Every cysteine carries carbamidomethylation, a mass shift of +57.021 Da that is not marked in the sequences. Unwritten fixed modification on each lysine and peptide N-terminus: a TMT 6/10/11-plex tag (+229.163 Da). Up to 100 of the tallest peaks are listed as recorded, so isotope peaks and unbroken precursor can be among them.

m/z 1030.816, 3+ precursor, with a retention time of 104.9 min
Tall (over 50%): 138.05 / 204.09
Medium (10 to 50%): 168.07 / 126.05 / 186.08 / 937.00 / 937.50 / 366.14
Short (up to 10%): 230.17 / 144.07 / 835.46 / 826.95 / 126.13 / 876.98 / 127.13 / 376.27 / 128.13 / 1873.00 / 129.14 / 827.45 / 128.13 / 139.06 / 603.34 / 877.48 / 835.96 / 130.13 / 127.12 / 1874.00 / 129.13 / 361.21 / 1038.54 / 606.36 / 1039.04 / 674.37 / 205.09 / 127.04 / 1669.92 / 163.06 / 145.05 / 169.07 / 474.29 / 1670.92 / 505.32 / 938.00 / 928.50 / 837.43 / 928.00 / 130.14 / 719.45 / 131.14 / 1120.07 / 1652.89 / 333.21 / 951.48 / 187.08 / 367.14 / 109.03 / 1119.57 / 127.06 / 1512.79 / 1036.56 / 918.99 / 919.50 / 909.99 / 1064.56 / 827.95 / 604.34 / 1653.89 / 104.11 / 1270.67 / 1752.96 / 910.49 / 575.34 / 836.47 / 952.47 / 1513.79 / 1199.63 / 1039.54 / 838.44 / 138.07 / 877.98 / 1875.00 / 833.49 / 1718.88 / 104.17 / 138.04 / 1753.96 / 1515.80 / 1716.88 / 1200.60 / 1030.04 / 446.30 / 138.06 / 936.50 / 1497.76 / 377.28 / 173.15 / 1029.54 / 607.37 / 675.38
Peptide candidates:
  MLEAYN[Glycan:HexNAc3Hex5]LTEK as its M+1 isotope (probable)
Modifications: an N-glycan of composition HexNAc3Hex5 on N6
Chemical formula: C123[13C]8H215N17[15N]2O62S
Calculated monoisotopic mass: 3088.4185 Da
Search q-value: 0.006
Source protein: Collagen alpha-1(XII) chain (Col12a1, Q60847)
Position in protein: 2525-2534
Residues the ladder does not order: none
Peak assignments: 126.13 reporter ion, 127.12 reporter ion, 127.13 reporter ion, 128.13 reporter ion, 128.13 reporter ion, 129.13 reporter ion, 129.14 reporter ion, 130.13 reporter ion, 130.14 reporter ion, 131.14 reporter ion, 138.05 HexNAc fragment oxonium, 139.06 HexNAc fragment oxonium 13C, 144.07 HexNAc fragment oxonium, 168.07 HexNAc-2H2O oxonium, 169.07 HexNAc-2H2O oxonium 13C, 186.08 HexNAc-H2O oxonium, 187.08 HexNAc-H2O oxonium 13C, 204.09 HexNAc oxonium, 205.09 HexNAc oxonium 13C, 230.17 tag ion, 333.21 a1, 361.21 b1, 366.14 HexHexNAc oxonium, 367.14 HexHexNAc oxonium 13C, 376.27 y1, 377.28 y1 13C, 474.29 b2, 505.32 y2, 603.34 b3, 604.34 b3 13C, 606.36 y3, 607.37 y3 13C, 674.37 b4, 675.38 b4 13C, 719.45 y4, 835.46 Y0 2+, 835.96 Y0 2+ 13C, 836.47 Y0 2+ 13C2, 837.43 b5, 838.44 b5 13C, 937.00 Y1 2+, 937.50 Y1 2+ 13C, 938.00 Y1 2+ 13C2, 951.48 b6, 952.47 b6 13C, 1038.54 Y2 2+, 1039.04 Y2 2+ 13C, 1039.54 Y2 2+ 13C2, 1119.57 Y3 2+, 1120.07 Y3 2+ 13C, 1669.92 Y0, 1670.92 Y0 13C, 1873.00 Y1, 1874.00 Y1 13C, 1875.00 Y1 13C2

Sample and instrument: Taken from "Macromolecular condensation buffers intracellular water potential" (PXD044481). The sample material stems from Mus musculus. Primary mouse lung fibroblasts were adapted for two weeks to different temperatures and medium osmolarities to study proteome and phosphoproteome adaptation to changes in water potential. Ten samples (five conditions in duplicate) were TMT-labelled, pooled and fractionated. Conditions of this sample: material: primary lung fibroblasts; tmt channels: control, hypoosmotic, hyperosmotic, low temperature, high temperature (duplicates) mixed in one run. The protease here was trypsin. How were the spectra acquired? On Q Exactive, using HCD.